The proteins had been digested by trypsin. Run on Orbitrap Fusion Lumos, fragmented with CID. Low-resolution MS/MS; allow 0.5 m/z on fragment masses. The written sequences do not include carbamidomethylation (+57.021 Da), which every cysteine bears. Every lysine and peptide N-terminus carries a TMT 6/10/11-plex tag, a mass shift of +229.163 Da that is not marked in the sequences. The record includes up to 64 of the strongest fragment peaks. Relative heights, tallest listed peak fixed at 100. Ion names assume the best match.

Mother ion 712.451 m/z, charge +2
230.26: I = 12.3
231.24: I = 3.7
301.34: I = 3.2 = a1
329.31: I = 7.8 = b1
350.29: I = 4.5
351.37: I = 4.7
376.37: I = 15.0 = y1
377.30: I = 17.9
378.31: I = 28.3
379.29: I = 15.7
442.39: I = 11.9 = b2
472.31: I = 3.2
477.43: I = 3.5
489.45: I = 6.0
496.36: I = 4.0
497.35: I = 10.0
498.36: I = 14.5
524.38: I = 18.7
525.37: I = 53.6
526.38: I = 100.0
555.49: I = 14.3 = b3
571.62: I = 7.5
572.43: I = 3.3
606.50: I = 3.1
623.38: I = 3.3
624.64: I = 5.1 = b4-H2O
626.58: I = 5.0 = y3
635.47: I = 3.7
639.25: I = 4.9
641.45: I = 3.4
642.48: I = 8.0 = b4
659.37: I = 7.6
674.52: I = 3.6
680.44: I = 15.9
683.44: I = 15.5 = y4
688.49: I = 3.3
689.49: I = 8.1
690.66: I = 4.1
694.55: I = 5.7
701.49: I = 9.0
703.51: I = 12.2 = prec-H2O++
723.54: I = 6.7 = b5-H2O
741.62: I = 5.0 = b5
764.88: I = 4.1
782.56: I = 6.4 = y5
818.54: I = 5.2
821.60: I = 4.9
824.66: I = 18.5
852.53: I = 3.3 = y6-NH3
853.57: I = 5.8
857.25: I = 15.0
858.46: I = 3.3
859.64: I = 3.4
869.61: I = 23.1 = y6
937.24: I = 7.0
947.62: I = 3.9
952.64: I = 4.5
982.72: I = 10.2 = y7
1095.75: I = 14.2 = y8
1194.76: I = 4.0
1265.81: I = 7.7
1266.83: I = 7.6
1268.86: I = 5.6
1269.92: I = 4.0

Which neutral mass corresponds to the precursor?
From (m/z − 1.00728) × 2 we get 1422.887 Da.

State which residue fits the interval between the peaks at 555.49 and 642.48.
Between the peaks lies a gap of 86.99, matching serine (S), for which the residue mass is 87.03.

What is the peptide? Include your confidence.
VLISVGSYK (prob. 99%)

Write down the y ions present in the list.
y1, y3, y4, y5, y6, y7 and y8.

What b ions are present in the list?
b1, b2, b3, b4 and b5.